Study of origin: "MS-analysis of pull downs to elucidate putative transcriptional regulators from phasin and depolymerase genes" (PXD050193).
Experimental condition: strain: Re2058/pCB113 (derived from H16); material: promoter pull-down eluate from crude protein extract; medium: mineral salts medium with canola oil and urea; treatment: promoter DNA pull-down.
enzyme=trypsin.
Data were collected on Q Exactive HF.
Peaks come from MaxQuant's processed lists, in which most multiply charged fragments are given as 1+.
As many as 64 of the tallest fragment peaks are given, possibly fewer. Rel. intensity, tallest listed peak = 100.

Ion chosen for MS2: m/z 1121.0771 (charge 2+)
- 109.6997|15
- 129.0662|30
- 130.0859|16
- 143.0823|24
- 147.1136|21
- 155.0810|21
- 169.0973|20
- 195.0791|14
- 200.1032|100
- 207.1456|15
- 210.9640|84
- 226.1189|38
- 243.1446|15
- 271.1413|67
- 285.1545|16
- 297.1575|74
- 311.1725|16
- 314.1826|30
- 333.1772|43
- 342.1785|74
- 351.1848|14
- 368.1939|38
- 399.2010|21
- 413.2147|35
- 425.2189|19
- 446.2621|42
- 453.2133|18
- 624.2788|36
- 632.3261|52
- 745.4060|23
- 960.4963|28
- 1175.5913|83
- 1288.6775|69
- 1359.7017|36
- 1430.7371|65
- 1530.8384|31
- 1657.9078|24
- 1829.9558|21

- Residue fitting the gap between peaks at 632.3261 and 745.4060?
  Peak-to-peak difference 113.0799; matches leucine or isoleucine (L/I), residue mass 113.0841.

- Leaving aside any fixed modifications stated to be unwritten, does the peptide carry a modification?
  Modifications to report: none.

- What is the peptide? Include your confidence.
  GAAAAAGNGAVAALSQSQLGELGEK, almost certain

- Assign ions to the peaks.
  b2 129.07, y1-NH3 130.09, internal AA 143.08, y1 147.11, b3 200.10, a4 243.14, b4 271.14, internal AAAA 285.15, a5 314.18, y3 333.18, b5 342.18, b6 413.21, y4 446.26, b9-NH3 624.28, y6 632.33, y7 745.41, y9 960.50, y11 1175.59, y12 1288.68, y13 1359.70, y14 1430.74

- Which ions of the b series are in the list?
  b2, b3, b4, b5 and b6.

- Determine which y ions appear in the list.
  y1, y3, y4, y6, y7, y9, y11, y12, y13 and y14.

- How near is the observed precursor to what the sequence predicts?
  The theoretical value, m/z 1121.0771, yields a relative error of 0.0 ppm.

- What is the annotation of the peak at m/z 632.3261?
  m/z 632.3261 is identified as y6, representing the last 6 residues (GELGEK), charge 1+.